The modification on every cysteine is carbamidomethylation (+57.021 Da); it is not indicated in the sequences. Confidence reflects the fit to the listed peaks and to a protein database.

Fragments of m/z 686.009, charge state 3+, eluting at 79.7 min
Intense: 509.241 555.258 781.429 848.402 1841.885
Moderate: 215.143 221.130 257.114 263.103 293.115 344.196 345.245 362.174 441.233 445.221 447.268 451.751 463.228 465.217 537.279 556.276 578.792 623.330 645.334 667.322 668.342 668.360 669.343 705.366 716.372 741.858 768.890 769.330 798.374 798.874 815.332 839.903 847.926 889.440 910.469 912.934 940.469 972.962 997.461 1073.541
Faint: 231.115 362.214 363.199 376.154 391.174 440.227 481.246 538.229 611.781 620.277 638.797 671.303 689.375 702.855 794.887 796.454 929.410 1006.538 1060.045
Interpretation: ITFVDFIM[Oxidation]YELLDQHR
How sure: firm
Close rivals: none
Modified residues: oxidation on M8
Formula: C95H142N22O27S
Calculated mass: 2055.0135 Da
Explained intensity: 40%
Cleavages seen: 9 of 15
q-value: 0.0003
Observed mass: 2055.005 Da
Annotation:
215.143,b_2
344.196,b_3-H2O
362.214,b_3
509.241,internal FVDF
537.279,y_8²⁺
538.229,y_4-NH3
555.258,y_4
667.322,y_10²⁺
668.342,y_5
705.366,b_6-H2O
781.429,y_6
798.374,y_12²⁺
847.926,y_13²⁺
910.469,y_7
912.934,y_14-NH3²⁺
1073.541,y_8
1841.885,y_14

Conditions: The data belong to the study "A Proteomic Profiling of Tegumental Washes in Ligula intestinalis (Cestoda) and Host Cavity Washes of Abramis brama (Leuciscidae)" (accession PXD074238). Conditions of this sample: extract: PBS wash with protease inhibitors. Protein cleavage by trypsin. The instrument used was timsTOF Pro.